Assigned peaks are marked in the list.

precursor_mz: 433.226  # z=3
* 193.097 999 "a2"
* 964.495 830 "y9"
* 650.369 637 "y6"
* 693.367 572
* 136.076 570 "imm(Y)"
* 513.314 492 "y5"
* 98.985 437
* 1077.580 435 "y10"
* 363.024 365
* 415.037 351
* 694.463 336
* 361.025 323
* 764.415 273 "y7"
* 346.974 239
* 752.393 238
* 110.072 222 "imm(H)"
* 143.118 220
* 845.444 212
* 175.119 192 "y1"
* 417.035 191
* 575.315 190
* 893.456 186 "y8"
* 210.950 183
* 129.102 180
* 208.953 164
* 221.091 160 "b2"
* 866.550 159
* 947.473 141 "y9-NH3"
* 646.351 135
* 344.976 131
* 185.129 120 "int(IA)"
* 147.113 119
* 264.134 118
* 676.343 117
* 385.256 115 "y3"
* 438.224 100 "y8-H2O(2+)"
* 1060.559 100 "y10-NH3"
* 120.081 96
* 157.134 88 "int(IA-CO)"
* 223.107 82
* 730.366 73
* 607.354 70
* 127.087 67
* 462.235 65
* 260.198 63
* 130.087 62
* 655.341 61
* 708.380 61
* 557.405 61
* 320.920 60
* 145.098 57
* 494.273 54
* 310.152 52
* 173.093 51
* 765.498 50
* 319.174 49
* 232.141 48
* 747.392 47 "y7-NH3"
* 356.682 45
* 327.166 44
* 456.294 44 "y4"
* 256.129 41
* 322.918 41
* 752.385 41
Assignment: GYIAENHGAPLR 0.99
Matched intensity: 47%
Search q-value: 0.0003
Protein: Homogentisate 1,2-dioxygenase (hmgA, Q9X4G0)
Residues: 195-206
Species: Pseudomonas aeruginosa
Observed mass: 1296.656 Da

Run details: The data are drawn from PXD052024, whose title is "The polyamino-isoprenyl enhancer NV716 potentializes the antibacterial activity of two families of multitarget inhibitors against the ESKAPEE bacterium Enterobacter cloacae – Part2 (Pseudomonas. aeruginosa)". Sampled organism(s): Pseudomonas aeruginosa BWHPSA046. Experimental condition: strain: PAO1; material: total cell lysate; extract: streptavidin enrichment of desthiobiotin-clicked proteins. Proteins were digested with trypsin. The mass spectrometer used for acquisition was Q Exactive Plus. The software merged each recognised isotope cluster into one peak at charge 1.